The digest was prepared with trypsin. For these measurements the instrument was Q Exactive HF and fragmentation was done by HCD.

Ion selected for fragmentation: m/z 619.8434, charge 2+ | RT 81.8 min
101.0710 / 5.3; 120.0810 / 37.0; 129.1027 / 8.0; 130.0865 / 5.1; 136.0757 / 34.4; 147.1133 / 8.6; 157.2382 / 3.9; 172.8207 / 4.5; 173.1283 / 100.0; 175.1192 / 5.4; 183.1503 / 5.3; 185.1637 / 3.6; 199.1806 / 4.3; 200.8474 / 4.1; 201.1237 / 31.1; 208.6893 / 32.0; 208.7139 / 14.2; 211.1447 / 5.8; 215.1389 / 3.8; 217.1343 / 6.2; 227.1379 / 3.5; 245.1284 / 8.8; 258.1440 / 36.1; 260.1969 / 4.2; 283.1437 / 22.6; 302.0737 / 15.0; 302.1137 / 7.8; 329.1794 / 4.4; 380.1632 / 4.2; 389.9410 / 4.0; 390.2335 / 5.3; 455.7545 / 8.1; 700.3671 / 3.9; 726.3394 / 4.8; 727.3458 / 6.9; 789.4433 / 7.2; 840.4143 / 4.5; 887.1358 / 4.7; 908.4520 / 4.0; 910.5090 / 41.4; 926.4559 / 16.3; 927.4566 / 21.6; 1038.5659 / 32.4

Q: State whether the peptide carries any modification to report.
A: No.

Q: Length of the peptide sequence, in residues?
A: 12 residues in total.

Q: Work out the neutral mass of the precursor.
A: That works out to 1237.672 Da: (m/z − 1.00728) × 2.

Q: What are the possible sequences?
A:
1. TVGAPLFYSVGK: confident, 99%

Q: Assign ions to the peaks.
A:
ion	m/z
imm. F	120.0810
y1-H2O	129.1027
y1-NH3	130.0865
imm. Y	136.0757
y1	147.1133
a2	173.1283
int PL-CO	183.1503
b2	201.1237
int PL	211.1447
b3	258.1440
b4	329.1794
y4	390.2335
y8^2	455.7545
y6	700.3671
y8	910.5090
y10	1038.5659

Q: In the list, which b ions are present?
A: b2, b3 and b4.

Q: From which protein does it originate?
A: LysR family transcriptional regulator (BSQ50_04410, A0A3Q8CUI8, Liquorilactobacillus nagelii), residues 50 to 61; number of other genes with the same peptide: 1.

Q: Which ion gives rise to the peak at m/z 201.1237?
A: The signal at m/z 201.1237 corresponds to b2, namely the first 2 residues (TV), charge 1+.